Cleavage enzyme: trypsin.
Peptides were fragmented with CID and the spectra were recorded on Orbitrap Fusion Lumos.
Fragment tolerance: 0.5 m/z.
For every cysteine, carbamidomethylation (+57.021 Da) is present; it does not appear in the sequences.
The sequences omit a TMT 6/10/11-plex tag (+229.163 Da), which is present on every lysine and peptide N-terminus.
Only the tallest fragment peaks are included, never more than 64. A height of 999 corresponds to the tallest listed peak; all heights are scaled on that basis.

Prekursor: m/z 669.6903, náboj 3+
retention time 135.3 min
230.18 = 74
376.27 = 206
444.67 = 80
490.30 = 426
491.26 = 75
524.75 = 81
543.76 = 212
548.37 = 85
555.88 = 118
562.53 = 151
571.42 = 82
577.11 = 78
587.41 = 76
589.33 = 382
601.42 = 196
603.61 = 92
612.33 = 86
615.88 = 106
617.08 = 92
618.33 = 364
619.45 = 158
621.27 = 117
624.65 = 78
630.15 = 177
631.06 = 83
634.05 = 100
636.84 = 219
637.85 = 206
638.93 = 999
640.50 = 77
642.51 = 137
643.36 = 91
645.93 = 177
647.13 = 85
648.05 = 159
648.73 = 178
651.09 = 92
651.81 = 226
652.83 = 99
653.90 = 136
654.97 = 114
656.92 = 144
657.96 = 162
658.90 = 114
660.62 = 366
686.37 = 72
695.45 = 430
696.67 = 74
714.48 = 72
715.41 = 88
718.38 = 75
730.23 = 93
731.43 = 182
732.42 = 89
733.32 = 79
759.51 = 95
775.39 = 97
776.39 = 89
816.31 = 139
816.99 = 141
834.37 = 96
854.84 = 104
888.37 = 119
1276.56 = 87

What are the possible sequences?
SNESQLCEVLQNK
Match confidence: 0.99

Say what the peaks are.
376.27 y1, 444.67 b6 2+, 490.30 y2, 491.26 y2 M+1, 524.75 b7 2+, 589.33 b8 2+, 601.42 y3-NH3, 618.33 y3, 619.45 y3 M+1, 638.93 b9 2+, 686.37 b10-H2O 2+, 695.45 b10 2+, 714.48 y4-NH3, 731.43 y4, 732.42 y4 M+1, 759.51 b11 2+, 775.39 b5, 816.31 b12 2+, 888.37 b6, 1276.56 b9

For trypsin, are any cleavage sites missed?
Missed cleavages: none.

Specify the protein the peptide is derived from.
Protein mono-ADP-ribosyltransferase PARP9 (Parp9, Q8CAS9), residues 77 to 89.